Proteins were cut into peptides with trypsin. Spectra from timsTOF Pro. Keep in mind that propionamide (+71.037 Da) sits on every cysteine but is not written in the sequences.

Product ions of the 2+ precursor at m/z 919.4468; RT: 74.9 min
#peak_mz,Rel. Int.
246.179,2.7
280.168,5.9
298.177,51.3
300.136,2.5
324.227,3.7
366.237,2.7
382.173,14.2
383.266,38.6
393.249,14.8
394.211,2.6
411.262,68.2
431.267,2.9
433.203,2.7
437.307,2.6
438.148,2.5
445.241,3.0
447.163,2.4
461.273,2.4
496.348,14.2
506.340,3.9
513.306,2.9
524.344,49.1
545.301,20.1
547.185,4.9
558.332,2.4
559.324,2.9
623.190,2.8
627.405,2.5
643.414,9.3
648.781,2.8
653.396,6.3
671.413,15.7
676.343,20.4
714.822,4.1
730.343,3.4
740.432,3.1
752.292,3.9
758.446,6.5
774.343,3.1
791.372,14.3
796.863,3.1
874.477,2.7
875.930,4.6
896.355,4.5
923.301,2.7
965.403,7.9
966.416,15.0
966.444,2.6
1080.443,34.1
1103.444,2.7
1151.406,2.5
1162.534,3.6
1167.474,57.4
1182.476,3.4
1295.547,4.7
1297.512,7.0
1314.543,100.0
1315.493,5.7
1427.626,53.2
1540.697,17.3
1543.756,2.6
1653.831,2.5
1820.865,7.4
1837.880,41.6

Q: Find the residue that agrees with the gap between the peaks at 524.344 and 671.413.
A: The peaks are 147.069 apart, matching phenylalanine (F) with residue mass 147.068.

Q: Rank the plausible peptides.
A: SPLIIFSDCDMNNAVK
Reliability: very high, 99%
Not ruled out: nothing close

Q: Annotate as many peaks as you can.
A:
y2	246.179
y4	431.267
y5	545.301
y6	676.343
y7	791.372
y8	965.403
y9	1080.443
y10	1167.474
y11	1314.543
y12	1427.626
y13	1540.697
y15 2+	875.930
b3	298.177
b4	411.262
b5	524.344
b6	671.413
b7	758.446
b10	1162.534
y7-NH3	774.343
y11-NH3	1297.512
y11-H2O 2+	648.781
b3-H2O	280.168
b4-H2O	393.249
b5-H2O	506.340
b6-H2O	653.396
b7-H2O	740.432
a4	383.266
a5	496.348
a6	643.414
prec	1837.880
internal PLI	324.227
internal IIFS	461.273

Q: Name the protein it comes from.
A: 4-trimethylaminobutyraldehyde dehydrogenase (ALDH9A1, P49189), residues 259 to 274.

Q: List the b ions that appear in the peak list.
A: b3, b4, b5, b6, b7 and b10.

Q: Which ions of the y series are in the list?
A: y2, y4, y5, y6, y7, y8, y9, y10, y11, y12, y13 and y15.